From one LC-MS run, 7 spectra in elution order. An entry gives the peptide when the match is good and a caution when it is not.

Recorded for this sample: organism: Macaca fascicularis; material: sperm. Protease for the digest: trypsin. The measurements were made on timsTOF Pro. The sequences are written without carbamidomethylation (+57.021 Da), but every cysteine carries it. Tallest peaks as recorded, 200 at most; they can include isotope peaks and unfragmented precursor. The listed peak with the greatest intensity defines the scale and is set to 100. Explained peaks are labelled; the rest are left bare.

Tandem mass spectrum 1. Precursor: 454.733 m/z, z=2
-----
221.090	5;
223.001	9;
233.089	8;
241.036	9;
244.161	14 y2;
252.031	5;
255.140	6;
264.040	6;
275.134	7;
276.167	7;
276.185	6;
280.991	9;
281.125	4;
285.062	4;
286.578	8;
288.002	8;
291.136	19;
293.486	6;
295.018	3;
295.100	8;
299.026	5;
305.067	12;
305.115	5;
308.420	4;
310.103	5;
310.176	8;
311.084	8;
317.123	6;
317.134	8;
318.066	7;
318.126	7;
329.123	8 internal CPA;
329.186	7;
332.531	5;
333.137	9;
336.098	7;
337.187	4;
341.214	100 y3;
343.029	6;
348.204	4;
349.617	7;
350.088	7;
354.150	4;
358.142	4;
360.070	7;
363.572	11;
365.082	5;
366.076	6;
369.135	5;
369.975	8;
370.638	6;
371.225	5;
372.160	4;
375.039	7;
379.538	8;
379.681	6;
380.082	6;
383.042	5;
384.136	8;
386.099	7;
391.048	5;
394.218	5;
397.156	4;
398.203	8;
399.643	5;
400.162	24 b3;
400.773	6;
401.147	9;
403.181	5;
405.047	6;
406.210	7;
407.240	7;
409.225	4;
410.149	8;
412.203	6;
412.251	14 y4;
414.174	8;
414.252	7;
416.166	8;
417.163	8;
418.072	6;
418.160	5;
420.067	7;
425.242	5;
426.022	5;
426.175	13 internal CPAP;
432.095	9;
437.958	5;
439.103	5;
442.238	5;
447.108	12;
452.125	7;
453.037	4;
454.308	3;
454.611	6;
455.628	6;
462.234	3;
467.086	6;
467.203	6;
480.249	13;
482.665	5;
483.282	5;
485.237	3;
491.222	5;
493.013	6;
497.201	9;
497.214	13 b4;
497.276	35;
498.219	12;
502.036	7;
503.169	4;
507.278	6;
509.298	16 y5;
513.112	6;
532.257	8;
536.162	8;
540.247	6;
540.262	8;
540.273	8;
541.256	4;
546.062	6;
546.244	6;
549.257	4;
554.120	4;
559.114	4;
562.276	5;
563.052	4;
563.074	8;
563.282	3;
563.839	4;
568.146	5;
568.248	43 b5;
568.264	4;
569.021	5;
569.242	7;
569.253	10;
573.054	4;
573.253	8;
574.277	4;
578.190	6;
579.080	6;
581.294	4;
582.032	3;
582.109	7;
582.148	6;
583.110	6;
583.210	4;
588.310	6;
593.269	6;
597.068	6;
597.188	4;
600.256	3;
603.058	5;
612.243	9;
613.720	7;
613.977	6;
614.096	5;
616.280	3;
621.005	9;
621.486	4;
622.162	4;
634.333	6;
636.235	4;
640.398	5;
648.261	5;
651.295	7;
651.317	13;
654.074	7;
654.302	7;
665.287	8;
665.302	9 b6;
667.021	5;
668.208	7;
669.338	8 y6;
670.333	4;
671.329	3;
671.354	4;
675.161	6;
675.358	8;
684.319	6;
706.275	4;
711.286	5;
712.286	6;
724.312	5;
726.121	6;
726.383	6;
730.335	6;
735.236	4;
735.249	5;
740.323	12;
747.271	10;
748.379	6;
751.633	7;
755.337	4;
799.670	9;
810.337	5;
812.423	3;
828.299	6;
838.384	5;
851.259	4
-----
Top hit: (-18.01)-EKCPAPPK - 50%

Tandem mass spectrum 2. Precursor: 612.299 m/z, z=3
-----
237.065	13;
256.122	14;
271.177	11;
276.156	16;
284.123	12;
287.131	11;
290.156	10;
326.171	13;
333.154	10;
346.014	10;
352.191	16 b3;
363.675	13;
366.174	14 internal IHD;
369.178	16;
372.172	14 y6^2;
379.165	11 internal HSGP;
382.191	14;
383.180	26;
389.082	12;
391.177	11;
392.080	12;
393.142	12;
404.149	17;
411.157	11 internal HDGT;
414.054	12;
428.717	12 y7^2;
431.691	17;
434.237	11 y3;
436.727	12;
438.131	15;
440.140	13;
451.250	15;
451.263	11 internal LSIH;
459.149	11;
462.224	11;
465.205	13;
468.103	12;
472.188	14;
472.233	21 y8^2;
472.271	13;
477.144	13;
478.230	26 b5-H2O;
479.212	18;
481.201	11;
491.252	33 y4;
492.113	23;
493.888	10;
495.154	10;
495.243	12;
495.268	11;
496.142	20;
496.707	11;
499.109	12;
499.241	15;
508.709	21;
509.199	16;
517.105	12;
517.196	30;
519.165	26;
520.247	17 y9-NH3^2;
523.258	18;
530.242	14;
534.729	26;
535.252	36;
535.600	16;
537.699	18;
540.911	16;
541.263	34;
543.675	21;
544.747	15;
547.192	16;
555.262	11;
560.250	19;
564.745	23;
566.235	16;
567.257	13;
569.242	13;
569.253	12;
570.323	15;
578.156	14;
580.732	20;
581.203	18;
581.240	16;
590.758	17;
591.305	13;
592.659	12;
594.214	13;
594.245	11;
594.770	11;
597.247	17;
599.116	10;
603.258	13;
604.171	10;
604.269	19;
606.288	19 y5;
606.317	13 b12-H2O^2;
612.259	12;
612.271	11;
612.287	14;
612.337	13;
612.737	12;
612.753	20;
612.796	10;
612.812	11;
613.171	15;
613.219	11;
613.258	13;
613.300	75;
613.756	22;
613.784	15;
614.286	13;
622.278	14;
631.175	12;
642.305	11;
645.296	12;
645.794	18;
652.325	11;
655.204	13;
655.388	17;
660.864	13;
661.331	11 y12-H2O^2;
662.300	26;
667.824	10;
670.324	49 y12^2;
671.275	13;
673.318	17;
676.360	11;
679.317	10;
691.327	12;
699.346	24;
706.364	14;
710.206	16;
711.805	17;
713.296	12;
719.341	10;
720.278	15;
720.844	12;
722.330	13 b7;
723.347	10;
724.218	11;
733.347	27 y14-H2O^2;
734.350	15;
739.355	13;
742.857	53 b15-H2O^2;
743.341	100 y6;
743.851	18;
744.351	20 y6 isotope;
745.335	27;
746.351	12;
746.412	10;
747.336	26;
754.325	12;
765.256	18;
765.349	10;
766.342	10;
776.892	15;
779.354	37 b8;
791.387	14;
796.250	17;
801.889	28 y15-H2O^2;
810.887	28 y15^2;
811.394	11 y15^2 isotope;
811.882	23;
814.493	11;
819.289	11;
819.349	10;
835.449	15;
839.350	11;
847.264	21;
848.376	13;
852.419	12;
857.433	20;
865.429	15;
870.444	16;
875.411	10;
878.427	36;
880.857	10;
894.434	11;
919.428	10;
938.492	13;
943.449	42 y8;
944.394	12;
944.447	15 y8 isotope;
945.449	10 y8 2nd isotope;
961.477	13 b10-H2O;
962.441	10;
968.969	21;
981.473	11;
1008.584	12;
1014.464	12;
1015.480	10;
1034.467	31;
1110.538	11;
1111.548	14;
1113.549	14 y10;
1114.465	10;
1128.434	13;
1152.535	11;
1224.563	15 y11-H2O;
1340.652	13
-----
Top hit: TIHSGPEGLSIHDGTWK - 99%
Chemical formula: C81H123N23O26; Cleavages seen: 11 of 16; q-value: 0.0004; Residues whose order the peaks leave open: T1-I2, S4-G5, P6-E7, T15-K17

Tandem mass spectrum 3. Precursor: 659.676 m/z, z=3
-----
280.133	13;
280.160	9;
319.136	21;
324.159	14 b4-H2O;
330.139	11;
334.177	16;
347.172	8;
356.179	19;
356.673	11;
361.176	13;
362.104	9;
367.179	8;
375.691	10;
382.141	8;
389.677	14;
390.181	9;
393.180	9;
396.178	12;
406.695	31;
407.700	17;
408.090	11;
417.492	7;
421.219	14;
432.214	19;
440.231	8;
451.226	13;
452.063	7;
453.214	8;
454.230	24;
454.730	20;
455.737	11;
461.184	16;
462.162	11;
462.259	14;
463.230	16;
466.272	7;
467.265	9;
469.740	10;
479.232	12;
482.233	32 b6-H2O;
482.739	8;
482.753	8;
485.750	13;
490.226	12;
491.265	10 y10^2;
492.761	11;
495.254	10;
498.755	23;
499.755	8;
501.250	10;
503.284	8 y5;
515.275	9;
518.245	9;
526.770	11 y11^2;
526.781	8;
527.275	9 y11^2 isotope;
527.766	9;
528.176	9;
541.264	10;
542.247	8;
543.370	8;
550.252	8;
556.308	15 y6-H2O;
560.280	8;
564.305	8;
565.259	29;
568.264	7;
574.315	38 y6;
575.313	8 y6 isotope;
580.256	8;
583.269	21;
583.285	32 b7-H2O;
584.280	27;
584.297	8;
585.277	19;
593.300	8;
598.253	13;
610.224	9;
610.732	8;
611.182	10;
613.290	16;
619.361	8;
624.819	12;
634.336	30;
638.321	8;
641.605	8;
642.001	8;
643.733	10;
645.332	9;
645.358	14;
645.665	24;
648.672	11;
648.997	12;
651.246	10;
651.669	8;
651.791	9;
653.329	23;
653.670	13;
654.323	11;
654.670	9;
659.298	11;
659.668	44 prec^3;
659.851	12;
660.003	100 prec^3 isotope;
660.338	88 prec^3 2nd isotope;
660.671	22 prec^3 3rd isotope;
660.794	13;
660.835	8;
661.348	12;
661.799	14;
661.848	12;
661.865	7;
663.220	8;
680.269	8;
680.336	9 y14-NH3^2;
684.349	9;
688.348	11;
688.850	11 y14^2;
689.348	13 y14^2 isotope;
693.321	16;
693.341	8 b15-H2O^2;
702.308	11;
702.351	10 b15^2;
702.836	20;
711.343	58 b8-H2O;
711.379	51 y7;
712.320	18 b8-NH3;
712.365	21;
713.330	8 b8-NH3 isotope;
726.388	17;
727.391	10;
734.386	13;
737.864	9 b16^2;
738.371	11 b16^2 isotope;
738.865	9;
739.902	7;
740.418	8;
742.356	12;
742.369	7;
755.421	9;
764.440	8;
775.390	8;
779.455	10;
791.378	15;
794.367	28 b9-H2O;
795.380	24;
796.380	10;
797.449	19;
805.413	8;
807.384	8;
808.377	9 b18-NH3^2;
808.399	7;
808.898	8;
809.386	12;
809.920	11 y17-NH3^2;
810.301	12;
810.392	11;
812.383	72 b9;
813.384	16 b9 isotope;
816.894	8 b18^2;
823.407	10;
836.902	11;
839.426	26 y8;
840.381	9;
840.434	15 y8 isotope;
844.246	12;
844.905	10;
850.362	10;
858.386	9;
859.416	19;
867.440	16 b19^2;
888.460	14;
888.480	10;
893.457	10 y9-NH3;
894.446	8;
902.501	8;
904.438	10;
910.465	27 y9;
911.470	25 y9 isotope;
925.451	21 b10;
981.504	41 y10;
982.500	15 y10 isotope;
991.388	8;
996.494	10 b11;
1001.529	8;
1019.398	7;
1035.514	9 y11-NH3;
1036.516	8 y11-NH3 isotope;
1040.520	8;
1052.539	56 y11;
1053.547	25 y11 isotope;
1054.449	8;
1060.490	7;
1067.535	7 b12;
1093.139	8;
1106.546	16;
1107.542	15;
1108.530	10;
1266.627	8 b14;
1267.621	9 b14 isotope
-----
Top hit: QAAASATQT(-18.01)IAAAQHAASTPK - 70%; or QAAASAT(-18.01)QTIAAAQHAASTPK - 15%
Same sequence; the site is what is uncertain.

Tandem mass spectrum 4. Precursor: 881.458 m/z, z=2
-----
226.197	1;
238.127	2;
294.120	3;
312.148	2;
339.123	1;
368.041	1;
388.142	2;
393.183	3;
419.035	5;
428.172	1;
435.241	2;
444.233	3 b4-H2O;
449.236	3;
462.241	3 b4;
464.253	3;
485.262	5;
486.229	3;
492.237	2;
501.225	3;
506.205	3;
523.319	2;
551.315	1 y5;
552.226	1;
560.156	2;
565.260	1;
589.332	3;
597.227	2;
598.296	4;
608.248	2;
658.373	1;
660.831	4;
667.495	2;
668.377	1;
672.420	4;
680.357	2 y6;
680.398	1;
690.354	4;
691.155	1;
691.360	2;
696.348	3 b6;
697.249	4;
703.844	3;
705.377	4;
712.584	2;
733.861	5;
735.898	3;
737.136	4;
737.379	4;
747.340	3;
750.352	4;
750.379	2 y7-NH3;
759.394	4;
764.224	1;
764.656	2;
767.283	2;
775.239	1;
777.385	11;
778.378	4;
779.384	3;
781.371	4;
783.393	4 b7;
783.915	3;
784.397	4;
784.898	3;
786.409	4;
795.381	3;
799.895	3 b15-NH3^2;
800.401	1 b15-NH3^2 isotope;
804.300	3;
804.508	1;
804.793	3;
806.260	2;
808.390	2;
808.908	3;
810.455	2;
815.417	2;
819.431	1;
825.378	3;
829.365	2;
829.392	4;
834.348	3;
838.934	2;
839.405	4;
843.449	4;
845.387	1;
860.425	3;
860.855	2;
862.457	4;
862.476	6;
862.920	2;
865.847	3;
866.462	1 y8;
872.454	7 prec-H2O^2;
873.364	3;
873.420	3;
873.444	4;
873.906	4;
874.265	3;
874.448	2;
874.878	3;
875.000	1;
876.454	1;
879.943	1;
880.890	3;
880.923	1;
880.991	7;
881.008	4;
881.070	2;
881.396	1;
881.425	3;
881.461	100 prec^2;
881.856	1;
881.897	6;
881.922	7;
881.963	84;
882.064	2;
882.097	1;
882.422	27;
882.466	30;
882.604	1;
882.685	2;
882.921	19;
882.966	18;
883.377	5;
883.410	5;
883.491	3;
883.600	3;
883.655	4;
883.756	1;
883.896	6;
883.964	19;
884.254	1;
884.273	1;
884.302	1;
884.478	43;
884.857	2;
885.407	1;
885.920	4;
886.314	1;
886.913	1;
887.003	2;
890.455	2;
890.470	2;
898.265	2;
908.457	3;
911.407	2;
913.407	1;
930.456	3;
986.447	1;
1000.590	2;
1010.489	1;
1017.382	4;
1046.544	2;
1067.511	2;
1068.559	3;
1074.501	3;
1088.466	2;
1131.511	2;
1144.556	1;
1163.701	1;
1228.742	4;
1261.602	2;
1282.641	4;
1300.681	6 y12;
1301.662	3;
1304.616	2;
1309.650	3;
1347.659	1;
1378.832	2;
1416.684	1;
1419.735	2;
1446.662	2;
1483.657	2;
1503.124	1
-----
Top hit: PVHQPHSLVSEGFTVK - 50%

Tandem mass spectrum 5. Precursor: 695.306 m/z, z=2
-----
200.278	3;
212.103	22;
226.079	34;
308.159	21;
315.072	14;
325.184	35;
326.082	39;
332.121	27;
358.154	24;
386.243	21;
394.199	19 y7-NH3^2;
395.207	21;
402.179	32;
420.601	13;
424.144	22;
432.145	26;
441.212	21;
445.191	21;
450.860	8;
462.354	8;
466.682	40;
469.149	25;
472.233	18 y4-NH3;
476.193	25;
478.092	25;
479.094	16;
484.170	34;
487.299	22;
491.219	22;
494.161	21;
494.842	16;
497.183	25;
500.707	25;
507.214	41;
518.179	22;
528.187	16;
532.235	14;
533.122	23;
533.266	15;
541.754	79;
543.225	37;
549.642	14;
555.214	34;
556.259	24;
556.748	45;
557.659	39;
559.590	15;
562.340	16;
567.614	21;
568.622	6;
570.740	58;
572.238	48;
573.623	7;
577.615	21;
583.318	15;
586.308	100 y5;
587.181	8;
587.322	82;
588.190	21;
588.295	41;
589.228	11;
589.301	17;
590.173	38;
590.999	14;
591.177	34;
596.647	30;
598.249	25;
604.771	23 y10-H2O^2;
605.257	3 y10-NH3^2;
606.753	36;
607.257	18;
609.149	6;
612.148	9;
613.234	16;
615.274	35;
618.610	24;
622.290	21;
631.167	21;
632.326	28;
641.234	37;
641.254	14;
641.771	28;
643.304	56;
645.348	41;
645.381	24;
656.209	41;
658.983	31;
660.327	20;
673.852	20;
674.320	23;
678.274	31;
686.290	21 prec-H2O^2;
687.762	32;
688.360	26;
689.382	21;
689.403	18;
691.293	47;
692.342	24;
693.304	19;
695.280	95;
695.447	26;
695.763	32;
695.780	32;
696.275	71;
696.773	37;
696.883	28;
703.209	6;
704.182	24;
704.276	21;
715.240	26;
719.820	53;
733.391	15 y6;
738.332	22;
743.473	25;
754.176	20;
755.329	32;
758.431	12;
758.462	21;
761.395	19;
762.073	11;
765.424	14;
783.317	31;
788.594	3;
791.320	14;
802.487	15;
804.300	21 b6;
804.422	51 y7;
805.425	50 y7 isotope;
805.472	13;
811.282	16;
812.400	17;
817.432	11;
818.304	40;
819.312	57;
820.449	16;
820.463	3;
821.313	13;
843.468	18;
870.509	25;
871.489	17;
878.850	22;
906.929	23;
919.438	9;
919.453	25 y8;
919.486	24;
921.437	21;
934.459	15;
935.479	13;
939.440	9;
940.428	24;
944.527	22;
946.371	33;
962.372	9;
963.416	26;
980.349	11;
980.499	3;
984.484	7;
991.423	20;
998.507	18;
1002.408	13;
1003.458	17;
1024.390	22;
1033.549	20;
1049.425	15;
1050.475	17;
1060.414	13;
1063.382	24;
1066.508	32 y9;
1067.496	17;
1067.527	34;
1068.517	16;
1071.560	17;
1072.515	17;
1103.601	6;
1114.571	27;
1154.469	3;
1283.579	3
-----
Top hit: YCFDAFPNIDK - 50%

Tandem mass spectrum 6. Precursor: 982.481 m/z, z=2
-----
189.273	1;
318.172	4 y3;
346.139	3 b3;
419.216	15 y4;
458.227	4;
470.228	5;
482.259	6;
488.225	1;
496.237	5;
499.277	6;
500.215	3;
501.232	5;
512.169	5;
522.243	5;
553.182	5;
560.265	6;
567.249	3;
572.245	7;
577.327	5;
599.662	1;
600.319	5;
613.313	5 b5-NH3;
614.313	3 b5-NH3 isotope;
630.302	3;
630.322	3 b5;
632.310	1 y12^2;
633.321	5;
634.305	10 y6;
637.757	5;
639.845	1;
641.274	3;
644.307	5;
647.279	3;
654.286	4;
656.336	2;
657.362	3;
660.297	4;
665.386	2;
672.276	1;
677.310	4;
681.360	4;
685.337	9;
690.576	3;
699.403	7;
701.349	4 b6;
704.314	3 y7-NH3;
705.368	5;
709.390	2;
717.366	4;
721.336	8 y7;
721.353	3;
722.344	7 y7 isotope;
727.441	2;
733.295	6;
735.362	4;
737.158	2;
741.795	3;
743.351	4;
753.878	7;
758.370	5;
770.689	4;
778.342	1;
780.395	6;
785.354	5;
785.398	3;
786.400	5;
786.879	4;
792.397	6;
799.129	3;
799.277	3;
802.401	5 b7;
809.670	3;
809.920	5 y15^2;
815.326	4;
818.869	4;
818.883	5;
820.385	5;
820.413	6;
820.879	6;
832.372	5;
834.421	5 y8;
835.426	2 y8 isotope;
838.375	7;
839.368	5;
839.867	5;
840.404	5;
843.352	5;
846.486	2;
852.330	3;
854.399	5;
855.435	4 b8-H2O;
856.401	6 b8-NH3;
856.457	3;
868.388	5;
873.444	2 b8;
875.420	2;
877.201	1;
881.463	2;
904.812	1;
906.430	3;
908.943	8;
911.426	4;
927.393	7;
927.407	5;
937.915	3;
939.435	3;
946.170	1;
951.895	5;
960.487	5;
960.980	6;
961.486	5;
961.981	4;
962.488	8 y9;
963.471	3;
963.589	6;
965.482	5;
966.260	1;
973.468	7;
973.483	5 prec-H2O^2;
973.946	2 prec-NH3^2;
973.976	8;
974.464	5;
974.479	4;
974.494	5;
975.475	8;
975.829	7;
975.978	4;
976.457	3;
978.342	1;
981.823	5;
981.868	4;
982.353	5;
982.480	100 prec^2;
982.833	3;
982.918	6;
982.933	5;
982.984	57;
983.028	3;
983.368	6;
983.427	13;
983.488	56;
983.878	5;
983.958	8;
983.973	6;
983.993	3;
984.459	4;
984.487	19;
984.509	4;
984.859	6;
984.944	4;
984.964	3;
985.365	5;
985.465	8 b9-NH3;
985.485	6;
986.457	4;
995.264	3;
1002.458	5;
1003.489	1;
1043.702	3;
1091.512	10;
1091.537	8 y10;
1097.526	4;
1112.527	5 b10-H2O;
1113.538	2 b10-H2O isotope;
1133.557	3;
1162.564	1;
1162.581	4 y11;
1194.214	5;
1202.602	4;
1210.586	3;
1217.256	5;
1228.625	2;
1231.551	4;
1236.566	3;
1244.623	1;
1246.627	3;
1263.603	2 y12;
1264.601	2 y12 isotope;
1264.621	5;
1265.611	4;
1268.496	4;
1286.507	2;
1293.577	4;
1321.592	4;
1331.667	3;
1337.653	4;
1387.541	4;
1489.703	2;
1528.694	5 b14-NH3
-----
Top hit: MDVLK(+43.01)ATAEQISSQTGNK - 40%

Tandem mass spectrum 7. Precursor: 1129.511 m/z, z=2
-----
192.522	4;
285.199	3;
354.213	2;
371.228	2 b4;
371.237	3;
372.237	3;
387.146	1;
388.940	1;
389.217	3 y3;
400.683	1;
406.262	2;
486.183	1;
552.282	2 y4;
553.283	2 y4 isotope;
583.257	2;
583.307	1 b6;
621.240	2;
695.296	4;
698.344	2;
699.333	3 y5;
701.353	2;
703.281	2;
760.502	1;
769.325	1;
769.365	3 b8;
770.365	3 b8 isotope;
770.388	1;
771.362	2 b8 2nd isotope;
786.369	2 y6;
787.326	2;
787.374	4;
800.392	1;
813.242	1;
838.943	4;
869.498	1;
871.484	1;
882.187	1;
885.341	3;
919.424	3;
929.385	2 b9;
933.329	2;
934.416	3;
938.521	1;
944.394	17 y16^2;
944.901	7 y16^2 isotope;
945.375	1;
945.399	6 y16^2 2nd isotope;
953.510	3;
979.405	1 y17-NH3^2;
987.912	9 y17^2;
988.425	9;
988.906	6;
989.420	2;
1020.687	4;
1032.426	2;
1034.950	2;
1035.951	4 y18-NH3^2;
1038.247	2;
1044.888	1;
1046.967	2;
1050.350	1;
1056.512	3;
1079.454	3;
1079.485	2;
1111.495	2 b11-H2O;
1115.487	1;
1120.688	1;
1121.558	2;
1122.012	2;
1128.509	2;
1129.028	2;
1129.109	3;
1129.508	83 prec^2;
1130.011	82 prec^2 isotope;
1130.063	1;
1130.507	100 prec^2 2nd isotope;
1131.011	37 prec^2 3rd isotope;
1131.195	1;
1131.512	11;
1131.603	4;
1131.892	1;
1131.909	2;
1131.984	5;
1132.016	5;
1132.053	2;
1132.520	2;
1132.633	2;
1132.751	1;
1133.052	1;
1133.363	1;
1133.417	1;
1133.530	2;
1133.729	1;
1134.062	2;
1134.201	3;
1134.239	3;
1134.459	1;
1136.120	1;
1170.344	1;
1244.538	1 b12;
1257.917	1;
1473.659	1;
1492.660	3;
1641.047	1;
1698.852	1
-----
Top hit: AVISPDGECSIDDLSFYVN(+0.98)R - 55%; or AVISPDGECSIDDLSFYVNR(+0.98) - 40%
Same sequence; the site is what is uncertain.